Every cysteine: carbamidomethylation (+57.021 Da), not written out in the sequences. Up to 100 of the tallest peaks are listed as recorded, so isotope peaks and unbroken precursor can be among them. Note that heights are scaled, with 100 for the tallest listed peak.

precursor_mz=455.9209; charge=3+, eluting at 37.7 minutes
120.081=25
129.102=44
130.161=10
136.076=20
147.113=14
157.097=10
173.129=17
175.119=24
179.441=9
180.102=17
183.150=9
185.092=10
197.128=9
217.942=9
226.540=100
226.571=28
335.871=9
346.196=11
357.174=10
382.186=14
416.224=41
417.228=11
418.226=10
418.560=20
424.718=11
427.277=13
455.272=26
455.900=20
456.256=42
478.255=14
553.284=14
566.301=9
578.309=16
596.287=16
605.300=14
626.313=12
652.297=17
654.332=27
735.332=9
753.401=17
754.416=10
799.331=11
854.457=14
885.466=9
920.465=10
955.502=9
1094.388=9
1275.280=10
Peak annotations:
- 416.224: y4
- 654.332: y6
- 175.119: y1
- 753.401: y7
- 578.309: y11 2+
- 553.284: y5
- 478.255: y9 2+
- 417.228: y4 M+1
- 418.226: y12 3+
- 183.150: a2
- 955.502: y9
Suggested sequence: LPSLTTVTHPSGR 0.99
Chemical formula: C59H100N18O19
Matched intensity: 23%
Bond coverage: 8 of 12
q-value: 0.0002
Measured neutral mass: 1364.741 Da
Residues the ladder does not order: S3-L4, P10-G12

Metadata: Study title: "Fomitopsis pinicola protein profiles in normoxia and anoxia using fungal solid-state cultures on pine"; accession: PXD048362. This one is from Fomitopsis pinicola. The protein sample was treated with trypsin for digestion. What were the spectra measured on? Orbitrap Exploris 480.